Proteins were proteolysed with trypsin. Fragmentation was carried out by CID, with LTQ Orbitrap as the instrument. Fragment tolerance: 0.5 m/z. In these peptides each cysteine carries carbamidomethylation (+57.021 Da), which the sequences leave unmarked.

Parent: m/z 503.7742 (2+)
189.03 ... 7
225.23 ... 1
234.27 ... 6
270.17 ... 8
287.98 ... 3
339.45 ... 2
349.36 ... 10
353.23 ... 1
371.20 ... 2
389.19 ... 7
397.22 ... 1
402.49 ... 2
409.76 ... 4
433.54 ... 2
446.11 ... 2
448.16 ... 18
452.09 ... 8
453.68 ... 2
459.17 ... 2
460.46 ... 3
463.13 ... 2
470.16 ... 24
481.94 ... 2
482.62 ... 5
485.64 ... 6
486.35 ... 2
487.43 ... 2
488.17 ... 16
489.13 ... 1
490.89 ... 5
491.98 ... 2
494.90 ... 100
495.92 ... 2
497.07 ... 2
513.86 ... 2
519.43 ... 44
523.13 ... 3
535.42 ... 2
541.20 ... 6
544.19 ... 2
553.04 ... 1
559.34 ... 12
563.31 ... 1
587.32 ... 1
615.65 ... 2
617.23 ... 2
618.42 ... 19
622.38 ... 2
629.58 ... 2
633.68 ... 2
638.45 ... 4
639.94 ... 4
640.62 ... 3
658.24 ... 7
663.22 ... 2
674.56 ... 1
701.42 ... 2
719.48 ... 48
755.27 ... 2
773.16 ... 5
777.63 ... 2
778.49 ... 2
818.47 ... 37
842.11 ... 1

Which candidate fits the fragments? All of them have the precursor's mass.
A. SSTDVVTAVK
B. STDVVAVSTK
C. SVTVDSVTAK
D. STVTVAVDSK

It's D: STVTVAVDSK. Per candidate, the matched b and y ions number 1 for A, 4 for B, 3 for C and 16 for D.

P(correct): 99%
Annotated peaks: precursor-H2O 2+ 494.90; y7 719.48; y5 519.43; y8 818.47; b5-H2O 470.16; y6 618.42; y4 448.16; b5 488.17; b6 559.34; y3 349.36; b3-H2O 270.17; b7 658.24; b4 389.19; b2 189.03; y2 234.27; b6-H2O 541.20; y8 2+ 409.76; b3 287.98; y7-H2O 701.42; b5 iso1 489.13